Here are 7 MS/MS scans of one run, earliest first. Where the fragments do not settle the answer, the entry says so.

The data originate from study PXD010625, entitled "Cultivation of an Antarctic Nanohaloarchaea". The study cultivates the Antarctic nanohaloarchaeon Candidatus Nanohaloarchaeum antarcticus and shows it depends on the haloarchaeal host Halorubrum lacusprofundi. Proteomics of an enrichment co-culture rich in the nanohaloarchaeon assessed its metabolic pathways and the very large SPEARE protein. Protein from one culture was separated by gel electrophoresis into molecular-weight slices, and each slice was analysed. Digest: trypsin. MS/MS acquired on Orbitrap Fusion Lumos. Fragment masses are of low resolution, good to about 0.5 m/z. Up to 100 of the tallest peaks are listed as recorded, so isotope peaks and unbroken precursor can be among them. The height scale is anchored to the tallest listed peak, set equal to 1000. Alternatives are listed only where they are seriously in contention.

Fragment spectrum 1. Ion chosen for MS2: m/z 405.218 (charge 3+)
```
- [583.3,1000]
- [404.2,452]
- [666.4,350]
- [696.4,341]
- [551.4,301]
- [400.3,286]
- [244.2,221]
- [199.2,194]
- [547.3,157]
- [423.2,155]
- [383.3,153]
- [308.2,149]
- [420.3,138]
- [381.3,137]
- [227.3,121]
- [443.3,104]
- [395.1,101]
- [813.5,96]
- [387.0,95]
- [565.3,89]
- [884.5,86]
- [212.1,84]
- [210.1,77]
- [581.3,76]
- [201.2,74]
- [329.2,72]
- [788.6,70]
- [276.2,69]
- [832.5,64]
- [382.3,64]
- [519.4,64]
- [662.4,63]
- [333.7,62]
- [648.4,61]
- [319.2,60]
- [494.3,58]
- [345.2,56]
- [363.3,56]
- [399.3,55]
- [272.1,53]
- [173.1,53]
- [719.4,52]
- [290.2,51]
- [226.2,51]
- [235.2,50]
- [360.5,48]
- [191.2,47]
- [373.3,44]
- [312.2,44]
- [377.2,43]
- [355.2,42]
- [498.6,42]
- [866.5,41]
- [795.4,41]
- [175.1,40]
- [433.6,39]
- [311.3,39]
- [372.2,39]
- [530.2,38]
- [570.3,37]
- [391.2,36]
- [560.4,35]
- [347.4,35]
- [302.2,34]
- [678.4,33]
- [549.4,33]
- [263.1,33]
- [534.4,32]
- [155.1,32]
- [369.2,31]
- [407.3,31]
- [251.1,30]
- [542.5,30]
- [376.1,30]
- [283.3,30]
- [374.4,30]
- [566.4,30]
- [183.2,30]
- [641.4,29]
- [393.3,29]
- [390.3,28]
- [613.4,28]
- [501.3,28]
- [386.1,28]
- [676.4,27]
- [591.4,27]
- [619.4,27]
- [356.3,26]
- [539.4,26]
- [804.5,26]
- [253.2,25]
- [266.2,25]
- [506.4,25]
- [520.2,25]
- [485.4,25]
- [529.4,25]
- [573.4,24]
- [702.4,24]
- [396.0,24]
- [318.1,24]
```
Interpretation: KAEAFDGLHPK at M+1
Conf.: confident, 99%
Modifications: none; Elemental formula: C55H85N15O16; Theoretical neutral mass: 1211.6299 Da
Peak annotations:
mz,ion
244.2,y2
381.3,y3
494.3,y4
551.4,y5
666.4,y6
813.5,y7
884.5,y8
329.2,b3
400.3,b4
547.3,b5
662.4,b6
719.4,b7
832.5,b8
383.3,b4-NH3

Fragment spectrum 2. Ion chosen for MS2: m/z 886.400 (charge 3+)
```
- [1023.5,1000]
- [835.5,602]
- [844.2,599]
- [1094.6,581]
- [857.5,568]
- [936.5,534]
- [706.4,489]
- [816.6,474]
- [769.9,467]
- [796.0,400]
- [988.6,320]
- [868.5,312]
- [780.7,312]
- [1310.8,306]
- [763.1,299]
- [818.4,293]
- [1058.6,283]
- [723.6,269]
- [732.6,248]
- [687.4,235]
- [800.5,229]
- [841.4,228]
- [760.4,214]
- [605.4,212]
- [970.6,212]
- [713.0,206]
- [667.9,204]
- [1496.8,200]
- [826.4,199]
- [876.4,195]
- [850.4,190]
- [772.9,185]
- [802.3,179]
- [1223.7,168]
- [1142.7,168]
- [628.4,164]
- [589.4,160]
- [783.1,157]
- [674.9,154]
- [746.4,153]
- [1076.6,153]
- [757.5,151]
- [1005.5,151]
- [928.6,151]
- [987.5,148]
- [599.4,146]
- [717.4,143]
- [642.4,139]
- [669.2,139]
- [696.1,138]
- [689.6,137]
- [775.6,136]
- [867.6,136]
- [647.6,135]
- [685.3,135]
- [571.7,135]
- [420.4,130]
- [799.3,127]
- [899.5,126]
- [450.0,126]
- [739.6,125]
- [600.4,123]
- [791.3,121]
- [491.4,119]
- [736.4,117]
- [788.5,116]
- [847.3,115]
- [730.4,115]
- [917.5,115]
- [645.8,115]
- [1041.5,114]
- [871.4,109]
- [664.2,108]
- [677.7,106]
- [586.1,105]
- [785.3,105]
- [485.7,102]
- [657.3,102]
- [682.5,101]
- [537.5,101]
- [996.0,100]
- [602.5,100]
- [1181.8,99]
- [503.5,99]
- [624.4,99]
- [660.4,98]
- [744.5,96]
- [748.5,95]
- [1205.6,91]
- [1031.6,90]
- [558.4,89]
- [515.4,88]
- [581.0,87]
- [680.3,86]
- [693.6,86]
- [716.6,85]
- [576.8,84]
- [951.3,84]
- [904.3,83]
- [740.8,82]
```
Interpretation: IGGATDTAETAATGESEASTETNASTGR at M+1
Conf.: confident, 99%
Modifications: none; Elemental formula: C103H170N32O50; Theoretical neutral mass: 2655.1744 Da
Peak annotations:
mz,ion
420.4,y4
491.4,y5
605.4,y6
706.4,y7
835.5,y8
936.5,y9
1023.5,y10
1094.6,y11
1223.7,y12
1310.8,y13
1496.8,y15
515.4,b6
687.4,b8
816.6,b9
917.5,b10
988.6,b11
717.4,b16^2+
1005.5,y10-H2O
1076.6,y11-H2O
1205.6,y12-H2O
899.5,b10-H2O
970.6,b11-H2O
788.5,a9
1031.6,a12

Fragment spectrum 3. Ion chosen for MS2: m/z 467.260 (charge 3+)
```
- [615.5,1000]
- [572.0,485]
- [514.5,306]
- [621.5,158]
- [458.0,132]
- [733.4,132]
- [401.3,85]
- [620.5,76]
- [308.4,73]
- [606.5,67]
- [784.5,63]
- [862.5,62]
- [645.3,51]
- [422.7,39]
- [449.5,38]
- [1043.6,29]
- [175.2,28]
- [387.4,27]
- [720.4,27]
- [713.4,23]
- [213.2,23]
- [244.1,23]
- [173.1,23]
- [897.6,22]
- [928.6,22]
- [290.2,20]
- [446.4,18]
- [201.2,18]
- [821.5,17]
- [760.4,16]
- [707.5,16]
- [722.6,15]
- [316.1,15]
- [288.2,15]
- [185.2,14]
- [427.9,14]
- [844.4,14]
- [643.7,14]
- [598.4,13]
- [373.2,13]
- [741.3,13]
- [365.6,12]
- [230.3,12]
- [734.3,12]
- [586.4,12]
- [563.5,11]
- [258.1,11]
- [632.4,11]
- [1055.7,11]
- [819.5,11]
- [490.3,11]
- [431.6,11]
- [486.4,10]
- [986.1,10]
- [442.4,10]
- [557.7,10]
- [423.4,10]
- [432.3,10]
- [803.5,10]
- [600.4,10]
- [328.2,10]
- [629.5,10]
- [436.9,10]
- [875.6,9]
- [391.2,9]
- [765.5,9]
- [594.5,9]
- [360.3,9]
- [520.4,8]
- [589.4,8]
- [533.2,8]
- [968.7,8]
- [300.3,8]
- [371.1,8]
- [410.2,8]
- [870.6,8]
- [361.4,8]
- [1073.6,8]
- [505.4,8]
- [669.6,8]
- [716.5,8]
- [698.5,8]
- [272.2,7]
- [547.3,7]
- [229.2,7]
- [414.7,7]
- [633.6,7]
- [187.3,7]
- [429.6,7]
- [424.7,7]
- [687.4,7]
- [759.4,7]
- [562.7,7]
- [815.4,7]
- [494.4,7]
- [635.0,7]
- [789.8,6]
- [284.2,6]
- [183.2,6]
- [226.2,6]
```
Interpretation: (cam)-LSDLIADRVNAR
Conf.: possible, 60%
Also possible: LSD(cam)LIADRVNAR [unlikely, 5%]; none of these [unlikely, 35%]
The peaks do not settle the modification site.
Peak annotations (best match):
mz,ion
175.2,y1
308.4,y5^2+
401.3,y7^2+
458.0,y8^2+
514.5,y9^2+
572.0,y10^2+
713.4,y6-NH3
784.5,y7-NH3
897.6,y8-NH3
606.5,y11-H2O^2+
615.5,y11^2+ or y5

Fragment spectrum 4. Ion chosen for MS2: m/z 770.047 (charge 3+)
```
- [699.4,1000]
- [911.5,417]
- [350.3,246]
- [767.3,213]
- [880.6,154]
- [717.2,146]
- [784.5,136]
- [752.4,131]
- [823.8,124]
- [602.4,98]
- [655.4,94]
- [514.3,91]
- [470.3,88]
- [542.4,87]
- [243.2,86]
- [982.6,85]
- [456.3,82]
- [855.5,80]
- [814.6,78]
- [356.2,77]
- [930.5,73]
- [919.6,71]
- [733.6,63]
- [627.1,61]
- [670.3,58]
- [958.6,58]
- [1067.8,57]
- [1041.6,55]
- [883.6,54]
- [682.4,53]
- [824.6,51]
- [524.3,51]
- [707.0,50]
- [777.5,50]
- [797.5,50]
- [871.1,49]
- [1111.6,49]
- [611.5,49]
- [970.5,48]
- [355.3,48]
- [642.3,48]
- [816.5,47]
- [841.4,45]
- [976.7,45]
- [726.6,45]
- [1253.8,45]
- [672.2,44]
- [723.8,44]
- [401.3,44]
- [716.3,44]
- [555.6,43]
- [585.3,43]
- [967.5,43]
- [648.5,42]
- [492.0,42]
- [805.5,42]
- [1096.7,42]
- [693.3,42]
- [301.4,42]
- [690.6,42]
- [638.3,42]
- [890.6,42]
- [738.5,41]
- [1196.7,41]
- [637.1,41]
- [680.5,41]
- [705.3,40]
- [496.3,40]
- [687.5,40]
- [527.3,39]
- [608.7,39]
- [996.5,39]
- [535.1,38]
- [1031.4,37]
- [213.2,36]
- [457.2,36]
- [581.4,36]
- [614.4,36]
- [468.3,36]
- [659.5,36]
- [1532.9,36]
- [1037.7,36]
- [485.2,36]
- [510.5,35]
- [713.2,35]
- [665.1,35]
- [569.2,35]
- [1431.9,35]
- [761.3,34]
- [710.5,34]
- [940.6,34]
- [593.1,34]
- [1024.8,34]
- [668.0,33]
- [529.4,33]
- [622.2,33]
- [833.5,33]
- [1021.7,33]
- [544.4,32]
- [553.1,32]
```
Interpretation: ELIWPSAVDGQEAPDPPSSGVR at M+1
Conf.: confident, 99%
Modifications: none; Elemental formula: C101H155N27O35; Theoretical neutral mass: 2306.1179 Da
Peak annotations:
mz,ion
602.4,y6
699.4,y7
350.3,y7^2+
814.6,y8
911.5,y9
456.3,y9^2+
982.6,y10
1111.6,y11
883.6,y18^2+
976.7,y19^2+
243.2,b2
356.2,b3
542.4,b4
797.5,b7
1196.7,b11
401.3,y4-NH3
585.3,y6-NH3
682.4,y7-NH3
524.3,b4-H2O
514.3,a4

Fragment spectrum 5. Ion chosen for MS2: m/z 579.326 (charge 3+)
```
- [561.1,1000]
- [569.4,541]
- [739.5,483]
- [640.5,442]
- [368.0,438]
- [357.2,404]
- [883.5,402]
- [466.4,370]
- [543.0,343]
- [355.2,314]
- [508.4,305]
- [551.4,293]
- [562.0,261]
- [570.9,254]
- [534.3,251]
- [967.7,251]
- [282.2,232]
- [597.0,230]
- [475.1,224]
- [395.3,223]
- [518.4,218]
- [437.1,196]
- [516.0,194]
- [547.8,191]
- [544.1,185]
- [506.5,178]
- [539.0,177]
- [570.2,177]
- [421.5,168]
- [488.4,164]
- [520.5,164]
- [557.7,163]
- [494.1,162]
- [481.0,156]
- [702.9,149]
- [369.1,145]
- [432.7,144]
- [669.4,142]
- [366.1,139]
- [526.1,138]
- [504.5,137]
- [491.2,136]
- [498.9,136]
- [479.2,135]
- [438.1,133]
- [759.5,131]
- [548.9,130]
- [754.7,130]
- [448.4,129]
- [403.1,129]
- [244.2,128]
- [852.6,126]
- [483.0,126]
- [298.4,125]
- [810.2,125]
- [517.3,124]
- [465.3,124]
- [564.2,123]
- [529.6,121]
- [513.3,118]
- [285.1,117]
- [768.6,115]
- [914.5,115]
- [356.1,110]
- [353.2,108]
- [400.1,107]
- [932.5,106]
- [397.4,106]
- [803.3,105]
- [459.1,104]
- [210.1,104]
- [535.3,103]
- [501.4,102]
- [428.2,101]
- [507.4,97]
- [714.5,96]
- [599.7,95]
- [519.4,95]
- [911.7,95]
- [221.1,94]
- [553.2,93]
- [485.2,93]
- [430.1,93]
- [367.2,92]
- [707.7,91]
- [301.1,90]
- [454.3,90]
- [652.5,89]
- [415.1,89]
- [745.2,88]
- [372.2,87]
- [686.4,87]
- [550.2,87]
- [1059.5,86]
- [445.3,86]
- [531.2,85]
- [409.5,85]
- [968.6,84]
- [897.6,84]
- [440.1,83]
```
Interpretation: LIENQAVDIVAPDLPK at M+1
Conf.: confident, 99%
Modifications: none; Elemental formula: C78H131N19O25; Theoretical neutral mass: 1733.9564 Da
Peak annotations:
mz,ion
244.2,y2
357.2,y3
569.4,y5
640.5,y6
739.5,y7
852.6,y8
967.7,y9
669.4,b6
883.5,b8
498.9,b9^2+
454.3,y4-H2O
551.4,y5-H2O
570.2,y5 iso1
968.6,y9 iso1

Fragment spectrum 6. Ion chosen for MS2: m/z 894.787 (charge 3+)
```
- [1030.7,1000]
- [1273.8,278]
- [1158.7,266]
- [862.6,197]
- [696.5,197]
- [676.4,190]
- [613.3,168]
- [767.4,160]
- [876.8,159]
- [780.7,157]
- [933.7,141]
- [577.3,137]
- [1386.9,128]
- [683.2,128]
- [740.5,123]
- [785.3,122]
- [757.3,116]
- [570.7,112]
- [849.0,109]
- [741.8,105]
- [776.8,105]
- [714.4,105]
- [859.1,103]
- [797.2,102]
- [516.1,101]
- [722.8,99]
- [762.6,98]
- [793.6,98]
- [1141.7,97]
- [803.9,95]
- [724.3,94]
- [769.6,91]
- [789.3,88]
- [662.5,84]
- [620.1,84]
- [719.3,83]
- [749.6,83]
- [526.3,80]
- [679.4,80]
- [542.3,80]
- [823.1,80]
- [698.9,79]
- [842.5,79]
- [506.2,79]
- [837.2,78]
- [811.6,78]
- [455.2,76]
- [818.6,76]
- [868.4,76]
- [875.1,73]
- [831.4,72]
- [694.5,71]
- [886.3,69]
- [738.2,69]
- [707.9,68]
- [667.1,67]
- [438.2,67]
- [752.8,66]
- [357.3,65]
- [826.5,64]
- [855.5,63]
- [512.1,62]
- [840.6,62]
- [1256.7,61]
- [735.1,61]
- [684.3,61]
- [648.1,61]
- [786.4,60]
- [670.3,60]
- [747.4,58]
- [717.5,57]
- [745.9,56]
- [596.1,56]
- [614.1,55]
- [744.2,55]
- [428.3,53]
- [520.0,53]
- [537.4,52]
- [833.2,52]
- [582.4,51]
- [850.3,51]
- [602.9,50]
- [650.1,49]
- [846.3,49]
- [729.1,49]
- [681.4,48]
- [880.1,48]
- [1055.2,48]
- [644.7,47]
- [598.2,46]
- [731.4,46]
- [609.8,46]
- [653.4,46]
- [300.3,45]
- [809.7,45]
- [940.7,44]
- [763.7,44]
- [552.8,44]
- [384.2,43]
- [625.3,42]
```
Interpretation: (cam)-IEGANATAGPNDQLDQPASVVAFLAR
Conf.: possible, 60%
Also possible: IE(cam)GANATAGPNDQLDQPASVVAFLAR [unlikely, 10%]; none of these [unlikely, 30%]
The peaks do not settle the modification site.
Peak annotations (best match):
mz,ion
577.3,y5
676.4,y6
862.6,y8
933.7,y9
1030.7,y10
516.1,y10^2+
1158.7,y11
1273.8,y12
1386.9,y13
300.3,b2
357.3,b3
428.3,b4
542.3,b5
613.3,b6
714.4,b7
785.3,b8
842.5,b9
1141.7,y11-NH3
767.4,b8-H2O
696.5,b14-H2O^2+ or b7-H2O
614.1,b6 iso1
786.4,b8 iso1

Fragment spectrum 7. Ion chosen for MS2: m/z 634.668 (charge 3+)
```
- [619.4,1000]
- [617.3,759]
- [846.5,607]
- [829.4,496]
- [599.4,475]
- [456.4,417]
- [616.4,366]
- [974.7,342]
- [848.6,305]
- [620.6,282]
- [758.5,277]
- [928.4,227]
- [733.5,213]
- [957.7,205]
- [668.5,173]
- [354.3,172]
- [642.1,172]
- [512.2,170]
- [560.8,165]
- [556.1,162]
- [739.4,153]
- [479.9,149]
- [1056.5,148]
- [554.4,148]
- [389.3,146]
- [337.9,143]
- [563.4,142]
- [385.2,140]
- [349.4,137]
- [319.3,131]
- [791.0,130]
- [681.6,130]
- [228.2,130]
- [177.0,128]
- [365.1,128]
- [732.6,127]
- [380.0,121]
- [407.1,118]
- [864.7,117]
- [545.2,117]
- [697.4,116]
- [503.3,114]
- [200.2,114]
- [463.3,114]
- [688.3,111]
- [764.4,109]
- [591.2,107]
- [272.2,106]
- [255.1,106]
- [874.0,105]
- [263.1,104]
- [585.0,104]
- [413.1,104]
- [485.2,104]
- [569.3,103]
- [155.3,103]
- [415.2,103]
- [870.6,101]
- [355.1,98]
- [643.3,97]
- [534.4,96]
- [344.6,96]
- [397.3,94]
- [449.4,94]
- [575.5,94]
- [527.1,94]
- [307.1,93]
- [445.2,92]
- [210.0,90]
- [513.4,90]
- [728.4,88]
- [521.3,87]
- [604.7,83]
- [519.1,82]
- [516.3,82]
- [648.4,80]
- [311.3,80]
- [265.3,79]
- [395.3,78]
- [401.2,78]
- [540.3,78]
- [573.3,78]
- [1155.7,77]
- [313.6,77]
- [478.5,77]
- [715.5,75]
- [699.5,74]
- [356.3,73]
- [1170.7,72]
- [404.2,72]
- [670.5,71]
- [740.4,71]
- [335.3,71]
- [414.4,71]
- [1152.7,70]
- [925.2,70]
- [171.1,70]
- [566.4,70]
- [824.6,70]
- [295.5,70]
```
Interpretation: N(deam)AVQAMAAAVQNLYAIPR
Conf.: probable, 85%
Also possible: NAVQ(deam)AMAAAVQNLYAIPR [unlikely, 15%]
The peaks do not settle the modification site.
Modifications: deamidation on N1; Elemental formula: C83H136N24O25S; Theoretical neutral mass: 1900.9829 Da
Peak annotations (best match):
mz,ion
272.2,y2
385.2,y3
456.4,y4
619.4,y5
732.6,y6
846.5,y7
974.7,y8
485.2,b5
616.4,b6
758.5,b8
829.4,b9
415.2,b9^2+
1056.5,b11
1170.7,b12
864.7,b17^2+
1152.7,b12-H2O
620.6,y5 iso1